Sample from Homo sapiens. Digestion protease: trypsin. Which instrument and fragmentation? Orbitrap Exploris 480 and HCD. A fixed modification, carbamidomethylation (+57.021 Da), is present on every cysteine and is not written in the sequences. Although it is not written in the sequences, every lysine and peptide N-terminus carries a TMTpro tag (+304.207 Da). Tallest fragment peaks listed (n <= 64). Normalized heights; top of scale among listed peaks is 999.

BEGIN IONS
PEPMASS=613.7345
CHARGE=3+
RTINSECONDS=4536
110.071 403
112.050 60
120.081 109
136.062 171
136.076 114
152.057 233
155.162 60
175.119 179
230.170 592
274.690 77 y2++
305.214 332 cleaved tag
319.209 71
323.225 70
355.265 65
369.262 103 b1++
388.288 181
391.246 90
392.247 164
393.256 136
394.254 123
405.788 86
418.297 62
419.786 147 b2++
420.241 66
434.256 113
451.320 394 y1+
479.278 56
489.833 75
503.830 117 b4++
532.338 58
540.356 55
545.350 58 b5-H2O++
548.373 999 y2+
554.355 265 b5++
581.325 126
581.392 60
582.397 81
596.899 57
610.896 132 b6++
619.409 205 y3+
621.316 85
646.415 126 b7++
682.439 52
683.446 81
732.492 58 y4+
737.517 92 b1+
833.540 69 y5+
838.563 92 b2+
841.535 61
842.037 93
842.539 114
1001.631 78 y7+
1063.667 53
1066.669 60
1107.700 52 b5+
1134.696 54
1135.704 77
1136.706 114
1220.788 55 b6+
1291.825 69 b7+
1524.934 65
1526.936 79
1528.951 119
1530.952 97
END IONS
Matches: {"KTPATLAPK": "almost certain, 99%"}
Modified residues: only the fixed ones; Formula: C66[13C]21H150N14[15N]6O21; Calculated monoisotopic mass: 1838.1811 Da; Precursor error: +0.3 ppm; Cleavages seen: 7 of 8; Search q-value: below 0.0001; Protein match: Nascent polypeptide-associated complex subunit alpha, muscle-specific form (NACA, E9PAV3); Precursor neutral mass: 1838.182 Da; Residues the ladder does not order: P3-A4